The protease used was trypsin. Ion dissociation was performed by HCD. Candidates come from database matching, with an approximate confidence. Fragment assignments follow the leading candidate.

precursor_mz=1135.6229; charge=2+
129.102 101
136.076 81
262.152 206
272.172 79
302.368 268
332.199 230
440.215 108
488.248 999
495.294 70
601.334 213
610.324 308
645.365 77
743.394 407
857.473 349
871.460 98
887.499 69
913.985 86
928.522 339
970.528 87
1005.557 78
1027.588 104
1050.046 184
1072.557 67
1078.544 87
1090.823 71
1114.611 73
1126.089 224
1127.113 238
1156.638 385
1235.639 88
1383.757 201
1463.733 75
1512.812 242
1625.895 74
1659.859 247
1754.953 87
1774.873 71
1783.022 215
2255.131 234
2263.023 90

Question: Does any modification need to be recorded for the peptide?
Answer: Nope.

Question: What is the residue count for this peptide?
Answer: Length: 21 residues.

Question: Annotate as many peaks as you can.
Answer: 262.152: y2, 332.199: b3, 488.248: y4, 601.334: y5, 645.365: b6, 857.473: y8, 887.499: b8, 928.522: y9, 1005.557: y19²⁺, 1027.588: y10, 1114.611: b10, 1127.113: precursor-NH3²⁺, 1156.638: y11, 1383.757: y13, 1512.812: y14, 1625.895: y15, 1754.953: y16, 1783.022: b17

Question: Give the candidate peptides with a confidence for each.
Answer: LFALAELENIEVAGAKIPESR [confident]

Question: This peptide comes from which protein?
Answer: Serine/threonine-protein kinase MRCK gamma (CDC42BPG, Q6DT37), residues 1157 to 1177.

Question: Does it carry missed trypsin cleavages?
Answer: Missed cleavages: 1; C-terminal to K16.

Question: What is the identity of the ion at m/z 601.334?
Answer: m/z 601.334 is assigned as y5, that is, the last 5 residues (IPESR), charge 1+.